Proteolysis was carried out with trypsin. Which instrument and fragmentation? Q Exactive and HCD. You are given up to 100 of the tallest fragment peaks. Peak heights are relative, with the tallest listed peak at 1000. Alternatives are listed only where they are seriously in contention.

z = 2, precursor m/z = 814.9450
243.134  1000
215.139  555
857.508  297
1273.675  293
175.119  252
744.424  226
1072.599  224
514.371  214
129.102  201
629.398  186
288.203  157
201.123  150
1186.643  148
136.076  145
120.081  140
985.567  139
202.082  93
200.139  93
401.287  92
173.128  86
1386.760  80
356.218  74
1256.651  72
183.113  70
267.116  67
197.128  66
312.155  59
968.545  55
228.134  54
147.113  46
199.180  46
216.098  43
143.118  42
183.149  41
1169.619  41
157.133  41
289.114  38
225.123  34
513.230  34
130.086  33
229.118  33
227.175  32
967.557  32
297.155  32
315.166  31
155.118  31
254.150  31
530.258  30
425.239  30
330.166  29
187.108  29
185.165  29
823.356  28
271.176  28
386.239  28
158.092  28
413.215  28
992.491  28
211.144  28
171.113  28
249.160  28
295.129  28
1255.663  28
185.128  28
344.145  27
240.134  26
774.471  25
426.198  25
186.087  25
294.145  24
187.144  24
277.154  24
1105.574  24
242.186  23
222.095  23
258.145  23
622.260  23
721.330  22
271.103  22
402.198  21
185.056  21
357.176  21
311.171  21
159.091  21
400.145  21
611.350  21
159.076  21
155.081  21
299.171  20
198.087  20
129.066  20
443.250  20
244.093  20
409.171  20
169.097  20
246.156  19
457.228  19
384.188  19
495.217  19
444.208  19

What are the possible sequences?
{"IEISNSQLDDLIIR": "confident"}

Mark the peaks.
- 175.119: y1+
- 288.203: y2+
- 401.287: y3+
- 514.371: y4+
- 629.398: y5+
- 744.424: y6+
- 857.508: y7+
- 985.567: y8+
- 1072.599: y9+
- 1186.643: y10+
- 1273.675: y11+
- 1386.760: y12+
- 243.134: b2+
- 356.218: b3+
- 443.250: b4+
- 158.092: y1-NH3+
- 271.176: y2-NH3+
- 967.557: y8-H2O+
- 968.545: y8-NH3+
- 1169.619: y10-NH3+
- 1255.663: y11-H2O+
- 1256.651: y11-NH3+
- 225.123: b2-H2O+
- 425.239: b4-H2O+
- 215.139: a2+
- 173.128: int. IS-CO
- 183.113: int. IS-H2O
- 198.087: int. SQ-H2O
- 199.180: int. LI-CO
- 201.123: int. IS
- 202.082: int. SN
- 216.098: int. SQ
- 227.175: int. LI
- 229.118: int. LD
- 271.103: int. SNS-H2O
- 289.114: int. SNS
- 297.155: int. ISN-H2O
- 312.155: int. EIS-H2O
- 315.166: int. ISN
- 330.166: int. EIS
- 344.145: int. LDD
- 357.176: int. QLD
- 402.198: int. ISNS
- 444.208: int. EISN
- 457.228: int. LDDL

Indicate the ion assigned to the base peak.
Peak m/z 243.134 -> b2+: the first 2 residues (IE), charge 1+.

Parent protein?
Glutamate--tRNA ligase (gltX, B6EJQ3), residues 163 to 176.

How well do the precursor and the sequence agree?
-1.6 ppm, based on a calculated m/z of 814.9463.